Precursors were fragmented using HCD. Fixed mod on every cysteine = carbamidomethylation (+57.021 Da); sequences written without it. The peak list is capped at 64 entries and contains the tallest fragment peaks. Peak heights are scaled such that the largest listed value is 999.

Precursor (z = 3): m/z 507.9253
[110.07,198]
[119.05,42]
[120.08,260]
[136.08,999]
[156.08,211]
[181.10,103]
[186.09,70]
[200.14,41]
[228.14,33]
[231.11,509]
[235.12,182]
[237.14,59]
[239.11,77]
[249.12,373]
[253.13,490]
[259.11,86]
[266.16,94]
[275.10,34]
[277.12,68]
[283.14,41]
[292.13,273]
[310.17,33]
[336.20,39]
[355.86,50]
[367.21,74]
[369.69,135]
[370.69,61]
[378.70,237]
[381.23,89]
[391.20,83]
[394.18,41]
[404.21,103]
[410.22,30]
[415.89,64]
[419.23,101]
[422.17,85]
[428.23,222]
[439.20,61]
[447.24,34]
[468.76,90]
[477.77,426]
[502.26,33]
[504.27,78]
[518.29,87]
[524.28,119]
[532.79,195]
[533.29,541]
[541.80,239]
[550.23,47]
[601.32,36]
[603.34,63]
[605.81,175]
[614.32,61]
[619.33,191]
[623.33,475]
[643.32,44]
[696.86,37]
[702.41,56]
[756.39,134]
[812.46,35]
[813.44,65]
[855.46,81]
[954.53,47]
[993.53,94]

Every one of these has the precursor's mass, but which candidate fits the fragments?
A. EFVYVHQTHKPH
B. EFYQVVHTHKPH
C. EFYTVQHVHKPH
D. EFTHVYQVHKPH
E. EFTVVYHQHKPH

Choose B, EFYQVVHTHKPH.

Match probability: 99%
Explained peaks:
- 110.07: H immonium
- 120.08: F immonium
- 136.08: Y immonium
- 156.08: y1
- 200.14: QV-CO internal
- 228.14: QV internal
- 235.12: y2-H2O
- 237.14: VH internal
- 239.11: HT internal
- 249.12: a2
- 253.13: y2
- 259.11: b2-H2O
- 266.16: HK internal
- 277.12: b2
- 292.13: YQ internal
- 310.17: y5++
- 336.20: VVH internal
- 367.21: THK internal
- 369.69: y6-H2O++
- 378.70: y6++
- 381.23: y3
- 391.20: YQV internal
- 415.89: y10+++
- 419.23: y7-H2O++
- 422.17: b3-H2O
- 428.23: y7++
- 439.20: FYQ internal
- 468.76: y8-H2O++
- 477.77: y8++
- 504.27: HTHK internal
- 518.29: y4
- 532.79: y9-H2O++
- 533.29: y9-NH3++
- 541.80: y9++
- 550.23: b4-H2O
- 601.32: y5-H2O
- 614.32: y10-H2O++
- 619.33: y5
- 623.33: y10++
- 696.86: y11++
- 756.39: y6
- 855.46: y7
- 954.53: y8